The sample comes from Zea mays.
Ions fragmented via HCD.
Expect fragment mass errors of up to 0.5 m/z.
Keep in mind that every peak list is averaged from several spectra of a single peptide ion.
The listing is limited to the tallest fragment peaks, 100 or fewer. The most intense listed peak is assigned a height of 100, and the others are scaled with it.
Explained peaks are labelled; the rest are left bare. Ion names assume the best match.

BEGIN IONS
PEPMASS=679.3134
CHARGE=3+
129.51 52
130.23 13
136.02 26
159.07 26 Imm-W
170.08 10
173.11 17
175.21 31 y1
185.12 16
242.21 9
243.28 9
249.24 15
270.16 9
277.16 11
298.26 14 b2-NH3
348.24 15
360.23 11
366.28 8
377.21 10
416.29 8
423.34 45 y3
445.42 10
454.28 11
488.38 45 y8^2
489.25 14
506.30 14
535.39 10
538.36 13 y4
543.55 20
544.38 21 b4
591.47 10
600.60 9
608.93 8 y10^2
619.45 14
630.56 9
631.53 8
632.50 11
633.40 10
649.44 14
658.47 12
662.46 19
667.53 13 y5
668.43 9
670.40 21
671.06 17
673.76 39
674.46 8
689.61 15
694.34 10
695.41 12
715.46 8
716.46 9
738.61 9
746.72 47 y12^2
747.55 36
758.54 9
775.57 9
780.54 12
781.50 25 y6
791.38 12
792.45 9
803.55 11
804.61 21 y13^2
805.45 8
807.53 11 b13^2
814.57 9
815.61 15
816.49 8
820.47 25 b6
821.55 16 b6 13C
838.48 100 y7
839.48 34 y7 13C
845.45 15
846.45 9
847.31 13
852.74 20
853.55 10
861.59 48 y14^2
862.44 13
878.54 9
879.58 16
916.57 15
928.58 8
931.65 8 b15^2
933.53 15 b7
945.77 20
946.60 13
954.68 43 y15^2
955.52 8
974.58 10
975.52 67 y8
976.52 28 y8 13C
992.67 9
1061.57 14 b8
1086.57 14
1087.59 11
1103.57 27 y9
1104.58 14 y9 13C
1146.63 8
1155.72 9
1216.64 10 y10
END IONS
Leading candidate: KWNDFEIQHGNEDTFR
Confidence: almost certain, 99%
Modifications: none
Formula: C90H126N26O29
Calculated monoisotopic mass: 2034.9184 Da
Bond coverage: 13 of 15
Order not fixed by the main ion series: F5-E6, T14-F15